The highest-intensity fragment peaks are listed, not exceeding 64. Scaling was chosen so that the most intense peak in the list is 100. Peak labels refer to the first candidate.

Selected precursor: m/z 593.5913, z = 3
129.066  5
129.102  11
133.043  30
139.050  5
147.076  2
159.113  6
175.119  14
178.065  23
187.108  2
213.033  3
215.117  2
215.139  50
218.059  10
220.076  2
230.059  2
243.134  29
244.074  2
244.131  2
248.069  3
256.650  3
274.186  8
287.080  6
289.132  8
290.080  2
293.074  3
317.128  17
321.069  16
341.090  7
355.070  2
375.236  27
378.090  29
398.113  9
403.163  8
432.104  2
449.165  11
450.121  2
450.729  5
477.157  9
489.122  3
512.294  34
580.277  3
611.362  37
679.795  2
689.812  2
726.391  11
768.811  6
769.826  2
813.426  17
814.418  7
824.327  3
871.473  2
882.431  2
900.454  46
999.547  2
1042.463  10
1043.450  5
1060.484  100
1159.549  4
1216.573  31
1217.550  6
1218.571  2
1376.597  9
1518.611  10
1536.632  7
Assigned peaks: 133.043 [C(cam) immonium], 175.119 [y1], 215.139 [a2], 218.059 [C[+57.0215]G internal], 220.076 [C[+57.0215]S-CO internal], 230.059 [C[+57.0215]S-H2O internal], 243.134 [b2], 248.069 [C[+57.0215]S internal], 256.650 [y4^2], 274.186 [y2], 290.080 [EC[+57.0215] internal], 293.074 [C[+57.0215]C[+57.0215]-CO internal], 317.128 [C[+57.0215]GV internal], 321.069 [C[+57.0215]C[+57.0215] internal], 375.236 [y3], 378.090 [C[+57.0215]C[+57.0215]G internal], 403.163 [b3], 450.729 [y8^2], 477.157 [C[+57.0215]C[+57.0215]GV internal], 512.294 [y4], 580.277 [y10^2], 611.362 [y5], 679.795 [y12-H2O^2], 726.391 [y6], 768.811 [y13^2], 813.426 [y7], 824.327 [y14-H2O^2], 882.431 [y8-H2O], 900.454 [y8], 1042.463 [y9-H2O], 1043.450 [y9-NH3], 1060.484 [y9], 1159.549 [y10], 1216.573 [y11], 1376.597 [y12], 1518.611 [y13-H2O], 1536.632 [y13]
Proposed peptide: IEC[+57.0215]C[+57.0215]GVC[+57.0215]SSDVHTVR
How sure: almost certain
Could also be: -
Modifications: carbamidomethylation on C3, carbamidomethylation on C4 and carbamidomethylation on C7
Molecular formula: C69H115N23O26S3
Share of listed intensity explained: 81%
Bond coverage: 13 of 14
Neutral mass: 1777.752 Da

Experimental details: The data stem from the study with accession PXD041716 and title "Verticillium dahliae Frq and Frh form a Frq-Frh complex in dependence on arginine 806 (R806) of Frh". The sample was prepared from Verticillium dahliae JR2. Mycelia grown 2 days in simulated xylem medium in light; GFP-trap pull-down; chloroform-methanol extraction; trypsin digestion with RapiGest; StageTip cleanup; LC-MS/MS on Q Exactive HF (HCD); MaxQuant/Perseus label-free analysis. Experimental condition: strain: JR2; material: mycelium; medium: simulated xylem medium; time: 2 days; extract: GFP pull-down eluate. The proteins underwent trypsin digestion. Recorded on Q Exactive HF. Fragment peaks have been charge-reduced to 1+ wherever their charge could be determined.